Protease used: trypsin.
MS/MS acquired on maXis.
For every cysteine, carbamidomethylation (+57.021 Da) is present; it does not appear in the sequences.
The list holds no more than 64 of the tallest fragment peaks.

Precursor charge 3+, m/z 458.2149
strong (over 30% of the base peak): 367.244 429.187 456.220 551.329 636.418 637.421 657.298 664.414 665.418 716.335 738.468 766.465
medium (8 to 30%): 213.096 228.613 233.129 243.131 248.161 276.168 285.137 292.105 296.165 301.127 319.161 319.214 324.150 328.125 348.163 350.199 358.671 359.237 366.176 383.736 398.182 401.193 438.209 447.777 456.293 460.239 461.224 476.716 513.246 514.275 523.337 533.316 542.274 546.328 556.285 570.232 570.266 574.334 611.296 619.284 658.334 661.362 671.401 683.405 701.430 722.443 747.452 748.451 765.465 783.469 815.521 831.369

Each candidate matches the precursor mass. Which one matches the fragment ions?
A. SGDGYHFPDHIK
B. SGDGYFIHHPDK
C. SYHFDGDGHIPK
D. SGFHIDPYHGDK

Choose D, SGFHIDPYHGDK. Per candidate, the matched b and y ions number 0 for A, 0 for B, 2 for C and 10 for D.

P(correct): 99%
Peak labels: 319.161 [y3]; 456.220 [y4]; 228.613 [y4^2+]; 619.284 [y5]; 716.335 [y6]; 358.671 [y6^2+]; 831.369 [y7]; 429.187 [b4]; 542.274 [b5]; 657.298 [b6]; 438.209 [y4-18]; 401.193 [a4]; 514.275 [a5]; 366.176 [int HID]; 398.182 [int PYH]; 513.246 [int FHID]; 570.232 [int PYHGD]